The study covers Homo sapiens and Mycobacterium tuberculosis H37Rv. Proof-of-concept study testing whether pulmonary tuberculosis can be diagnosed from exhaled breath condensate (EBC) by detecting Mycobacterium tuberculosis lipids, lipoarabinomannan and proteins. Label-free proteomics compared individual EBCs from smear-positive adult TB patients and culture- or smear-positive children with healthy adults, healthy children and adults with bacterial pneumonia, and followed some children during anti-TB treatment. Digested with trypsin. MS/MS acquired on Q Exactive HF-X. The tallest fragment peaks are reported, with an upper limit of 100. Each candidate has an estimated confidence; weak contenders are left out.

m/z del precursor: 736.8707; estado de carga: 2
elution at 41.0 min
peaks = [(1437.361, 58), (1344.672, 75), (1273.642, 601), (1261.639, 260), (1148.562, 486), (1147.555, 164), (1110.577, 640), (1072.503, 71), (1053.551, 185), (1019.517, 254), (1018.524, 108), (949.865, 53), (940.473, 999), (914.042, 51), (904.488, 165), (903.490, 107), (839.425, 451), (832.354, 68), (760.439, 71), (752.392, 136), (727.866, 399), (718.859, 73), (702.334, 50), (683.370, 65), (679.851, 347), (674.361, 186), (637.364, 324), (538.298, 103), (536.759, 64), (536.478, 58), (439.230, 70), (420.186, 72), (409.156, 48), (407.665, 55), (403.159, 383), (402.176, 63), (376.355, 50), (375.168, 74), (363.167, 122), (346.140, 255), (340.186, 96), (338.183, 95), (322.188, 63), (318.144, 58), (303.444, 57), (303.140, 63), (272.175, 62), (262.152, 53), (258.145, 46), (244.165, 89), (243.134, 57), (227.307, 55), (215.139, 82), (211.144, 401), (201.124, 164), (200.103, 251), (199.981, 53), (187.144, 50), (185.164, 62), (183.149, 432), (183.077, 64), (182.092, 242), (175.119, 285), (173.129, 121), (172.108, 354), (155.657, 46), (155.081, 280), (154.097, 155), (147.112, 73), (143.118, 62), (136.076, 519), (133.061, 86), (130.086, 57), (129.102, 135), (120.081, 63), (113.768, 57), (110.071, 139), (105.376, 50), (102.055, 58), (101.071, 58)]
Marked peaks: 175.119: y1, 338.183: y2, 439.230: y3, 538.298: y4, 637.364: y5, 752.392: y6, 839.425: y7, 940.473: y8, 1053.551: y9, 1110.577: y10, 1273.642: y11, 1344.672: y12, 200.103: b2, 363.167: b3, 420.186: b4, 182.092: b2-H2O, 183.077: b2-NH3, 346.140: b3-NH3, 402.176: b4-H2O, 403.159: b4-NH3, 101.071: a1, 172.108: a2, 727.866: precursor-H2O++, 173.129: internal VT-CO, 187.144: internal LT-CO, 201.124: internal VT, 215.139: internal LT, 136.076: Imm-Y
Likeliest peptide: QAYGLTSDVVTYR (confident, 99%)
Modified residues: none
Calculated monoisotopic mass: 1471.7307 Da
Precursor error: -2.6 ppm
Explained intensity: 55%
Cleavages seen: 12 of 12
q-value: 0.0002
Species: Mycobacterium tuberculosis
Order not fixed by the main ion series: none